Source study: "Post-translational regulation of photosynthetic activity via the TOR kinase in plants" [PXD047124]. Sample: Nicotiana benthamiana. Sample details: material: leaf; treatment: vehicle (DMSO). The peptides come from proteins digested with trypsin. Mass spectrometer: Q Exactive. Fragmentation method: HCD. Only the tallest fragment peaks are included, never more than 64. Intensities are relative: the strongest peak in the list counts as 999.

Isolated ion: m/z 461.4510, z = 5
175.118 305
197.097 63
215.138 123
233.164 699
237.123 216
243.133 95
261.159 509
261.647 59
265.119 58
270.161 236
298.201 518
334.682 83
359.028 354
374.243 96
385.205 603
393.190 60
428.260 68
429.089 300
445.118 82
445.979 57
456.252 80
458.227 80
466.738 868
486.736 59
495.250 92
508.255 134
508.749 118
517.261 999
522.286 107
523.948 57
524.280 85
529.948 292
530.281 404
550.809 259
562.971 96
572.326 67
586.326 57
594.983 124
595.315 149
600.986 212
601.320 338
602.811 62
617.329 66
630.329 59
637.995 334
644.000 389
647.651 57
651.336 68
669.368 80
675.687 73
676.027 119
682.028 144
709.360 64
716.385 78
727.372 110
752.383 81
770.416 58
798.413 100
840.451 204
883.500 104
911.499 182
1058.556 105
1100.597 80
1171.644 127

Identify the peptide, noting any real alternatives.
{"IFLENVIRDAVTYTEHARR": "confident, 99%"}

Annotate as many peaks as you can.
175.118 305 y1
197.097 63 ?
215.138 123 internal-LE-CO
233.164 699 a2
237.123 216 internal-TY-CO
243.133 95 internal-LE
261.159 509 b2
261.647 59 y4-NH3^2
265.119 58 internal-TY
270.161 236 y4^2
298.201 518 ?
334.682 83 y5^2
359.028 354 ?
374.243 96 b3
385.205 603 y6^2
393.190 60 ?
428.260 68 ?
429.089 300 ?
445.118 82 ?
445.979 57 ?
456.252 80 internal-IRDA
458.227 80 y7-NH3^2
466.738 868 y7^2
486.736 59 ?
495.250 92 ?
508.255 134 y8-H2O^2
508.749 118 y8-NH3^2
517.261 999 y8^2
522.286 107 y4-NH3
523.948 57 ?
524.280 85 ?
529.948 292 y13^3
530.281 404 y13^3+i
550.809 259 b9^2
562.971 96 y14^3
572.326 67 ?
586.326 57 b10^2
594.983 124 ?
595.315 149 ?
600.986 212 y15^3
601.320 338 y15^3+i
602.811 62 ?
617.329 66 b5
630.329 59 ?
637.995 334 ?
644.000 389 y16^3
647.651 57 ?
651.336 68 y5-NH3
669.368 80 ?
675.687 73 ?
676.027 119 ?
682.028 144 ?
709.360 64 ?
716.385 78 ?
727.372 110 ?
752.383 81 y6-NH3
770.416 58 ?
798.413 100 ?
840.451 204 ?
883.500 104 ?
911.499 182 ?
1058.556 105 ?
1100.597 80 b9
1171.644 127 b10

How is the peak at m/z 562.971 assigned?
The peak at m/z 562.971 belongs to y14^3, i.e. the last 14 residues (VIRDAVTYTEHARR), charge 3+.